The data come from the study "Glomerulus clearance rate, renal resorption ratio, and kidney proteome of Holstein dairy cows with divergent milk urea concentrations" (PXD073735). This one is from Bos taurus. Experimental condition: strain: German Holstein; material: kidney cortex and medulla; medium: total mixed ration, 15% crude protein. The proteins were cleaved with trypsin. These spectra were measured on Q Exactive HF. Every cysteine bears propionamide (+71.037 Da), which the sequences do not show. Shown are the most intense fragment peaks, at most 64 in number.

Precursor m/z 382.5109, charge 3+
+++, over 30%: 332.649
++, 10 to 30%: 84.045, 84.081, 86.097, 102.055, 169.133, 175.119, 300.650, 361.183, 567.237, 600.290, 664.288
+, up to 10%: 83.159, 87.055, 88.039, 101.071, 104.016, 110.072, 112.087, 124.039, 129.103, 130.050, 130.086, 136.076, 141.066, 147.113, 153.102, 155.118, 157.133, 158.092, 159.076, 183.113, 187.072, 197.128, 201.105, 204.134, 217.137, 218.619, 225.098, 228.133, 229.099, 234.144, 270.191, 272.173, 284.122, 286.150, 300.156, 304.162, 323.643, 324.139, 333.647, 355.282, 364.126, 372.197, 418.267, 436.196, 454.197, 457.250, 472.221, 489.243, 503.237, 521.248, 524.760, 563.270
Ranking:
  GELNNEQGER - 99%
Bonds covered: 6 of 9 | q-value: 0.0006 | Protein match: Sodium/potassium-transporting ATPase subunit beta (ATP1B1, G3MWR4) | Residues: 137-146 | Protein's organism: Bos taurus
Peaks accounted for: 84.045 [immonium E-H2O], 86.097 [immonium L/I], 87.055 [immonium N], 101.071 [immonium Q], 102.055 [immonium E], 112.087 [immonium R-NH3], 158.092 [y1-NH3], 159.076 [a2], 175.119 [y1], 187.072 [b2], 286.150 [y2-H2O], 300.156 [b3], 304.162 [y2], 361.183 [y3], 472.221 [y4-NH3], 489.243 [y4]